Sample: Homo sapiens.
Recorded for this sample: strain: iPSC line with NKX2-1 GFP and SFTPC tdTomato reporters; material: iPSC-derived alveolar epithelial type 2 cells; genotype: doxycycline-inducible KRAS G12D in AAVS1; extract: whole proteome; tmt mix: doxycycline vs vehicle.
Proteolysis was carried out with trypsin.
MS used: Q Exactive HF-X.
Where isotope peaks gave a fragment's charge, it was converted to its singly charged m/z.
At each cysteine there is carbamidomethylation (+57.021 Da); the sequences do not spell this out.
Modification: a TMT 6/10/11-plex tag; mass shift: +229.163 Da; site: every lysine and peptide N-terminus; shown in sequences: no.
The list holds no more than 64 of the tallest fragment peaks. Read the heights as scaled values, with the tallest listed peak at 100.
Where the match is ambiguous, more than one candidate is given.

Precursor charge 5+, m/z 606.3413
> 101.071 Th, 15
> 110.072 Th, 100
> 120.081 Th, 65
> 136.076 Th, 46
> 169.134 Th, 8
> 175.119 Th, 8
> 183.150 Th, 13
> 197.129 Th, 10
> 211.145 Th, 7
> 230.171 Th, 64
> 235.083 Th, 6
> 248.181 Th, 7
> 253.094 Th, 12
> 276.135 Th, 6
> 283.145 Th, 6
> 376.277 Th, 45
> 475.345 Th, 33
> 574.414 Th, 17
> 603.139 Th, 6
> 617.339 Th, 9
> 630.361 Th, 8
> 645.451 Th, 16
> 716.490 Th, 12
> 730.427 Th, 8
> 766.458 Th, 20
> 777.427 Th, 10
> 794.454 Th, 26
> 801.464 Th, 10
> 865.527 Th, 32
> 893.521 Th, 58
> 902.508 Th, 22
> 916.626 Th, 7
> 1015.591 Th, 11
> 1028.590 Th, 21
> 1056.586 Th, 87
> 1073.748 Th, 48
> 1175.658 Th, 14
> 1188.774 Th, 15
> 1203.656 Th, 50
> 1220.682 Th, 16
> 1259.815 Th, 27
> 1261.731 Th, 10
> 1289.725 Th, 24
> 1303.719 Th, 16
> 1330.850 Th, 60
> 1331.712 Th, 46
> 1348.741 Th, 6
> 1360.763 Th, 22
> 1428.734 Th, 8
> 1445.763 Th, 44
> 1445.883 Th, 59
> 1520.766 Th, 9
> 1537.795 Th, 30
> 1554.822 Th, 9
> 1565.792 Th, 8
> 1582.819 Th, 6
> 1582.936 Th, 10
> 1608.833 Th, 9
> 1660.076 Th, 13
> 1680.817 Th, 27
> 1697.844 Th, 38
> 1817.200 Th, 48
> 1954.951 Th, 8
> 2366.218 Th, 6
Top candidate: RGFGFVYFQNHDAADKAAVVK
Confidence: almost certain
Formula: C132[13C]12H218N33[15N]3O35
Calculated monoisotopic mass: 3026.6699 Da
Explained intensity: 79%
Cleavages seen: 16 of 20
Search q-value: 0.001
Source protein: Heterogeneous nuclear ribonucleoprotein A0 (HNRNPA0, Q13151)
Residues: 139-159
Stretches of unproven order: R1-F5
Assignments:
imm(H)	110.072
b7	1056.586
imm(F)	120.081
cleaved tag	230.171
y9	1330.850
y10	1445.883
b6	893.521
b8	1203.656
y6	1073.748
b9	1331.712
imm(Y)	136.076
y1	376.277
b10	1445.763
b12	1697.844
y2	475.345
a6	865.527
y8	1259.815
b12-NH3	1680.817
b5	794.454
a7	1028.590
a5	766.458
y3	574.414
y4	645.451
a9	1303.719
imm(Q)	101.071
y7	1188.774
a8	1175.658
y5	716.490
HD internal	253.094
b5-NH3	777.427
y11	1582.936
a11	1554.822
b11-NH3	1565.792
b4-NH3	630.361
b15	1954.951
b10-NH3	1428.734
b11	1582.819
FQ internal	276.135
b17-NH3	2366.218